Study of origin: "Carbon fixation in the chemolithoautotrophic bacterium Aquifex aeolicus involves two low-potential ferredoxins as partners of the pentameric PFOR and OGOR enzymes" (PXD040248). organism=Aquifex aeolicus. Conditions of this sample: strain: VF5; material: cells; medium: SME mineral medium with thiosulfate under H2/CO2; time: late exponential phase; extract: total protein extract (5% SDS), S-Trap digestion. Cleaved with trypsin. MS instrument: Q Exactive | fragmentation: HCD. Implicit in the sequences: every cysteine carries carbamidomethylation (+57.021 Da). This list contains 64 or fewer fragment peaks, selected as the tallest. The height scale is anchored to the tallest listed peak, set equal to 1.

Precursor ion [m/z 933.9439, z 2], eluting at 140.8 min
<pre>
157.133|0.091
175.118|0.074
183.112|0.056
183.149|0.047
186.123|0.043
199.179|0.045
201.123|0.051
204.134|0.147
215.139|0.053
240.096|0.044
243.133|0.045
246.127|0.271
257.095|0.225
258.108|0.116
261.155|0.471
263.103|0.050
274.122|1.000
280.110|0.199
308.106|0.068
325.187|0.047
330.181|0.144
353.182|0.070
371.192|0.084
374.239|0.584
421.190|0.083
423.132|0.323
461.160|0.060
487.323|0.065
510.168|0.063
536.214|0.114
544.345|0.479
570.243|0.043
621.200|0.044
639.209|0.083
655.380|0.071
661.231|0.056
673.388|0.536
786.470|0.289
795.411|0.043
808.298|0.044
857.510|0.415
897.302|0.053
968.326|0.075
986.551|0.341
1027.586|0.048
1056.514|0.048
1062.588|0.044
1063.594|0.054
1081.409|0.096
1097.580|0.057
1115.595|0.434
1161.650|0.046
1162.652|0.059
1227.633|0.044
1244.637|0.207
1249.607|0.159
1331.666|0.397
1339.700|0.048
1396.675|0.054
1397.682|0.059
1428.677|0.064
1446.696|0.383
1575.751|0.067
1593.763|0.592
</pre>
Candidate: ICFDSEEEAIEGILGGK (99%)
Error: +0.8 ppm
Matched intensity: 79%
Cleavages seen: 14 of 16
Organism: Aquifex aeolicus
Termini: one end was not made by the enzyme
Labelled peaks: y2-H2O at 186.123; y2 at 204.134; IE-CO internal at 215.139; IE internal at 243.133; a2 at 246.127; y3 at 261.155; FD internal at 263.103; b2 at 274.122; CF-CO internal at 280.110; CF internal at 308.106; AIEG internal at 371.192; y4 at 374.239; b3 at 421.190; CFD internal at 423.132; y5 at 487.323; CFDS internal at 510.168; b4 at 536.214; y6 at 544.345; y7-H2O at 655.380; y7 at 673.388; y8 at 786.470; y9 at 857.510; y10 at 986.551; b9 at 1081.409; y11-H2O at 1097.580; y11 at 1115.595; y12 at 1244.637; y13 at 1331.666; y14-H2O at 1428.677; y14 at 1446.696; y15-H2O at 1575.751; y15 at 1593.763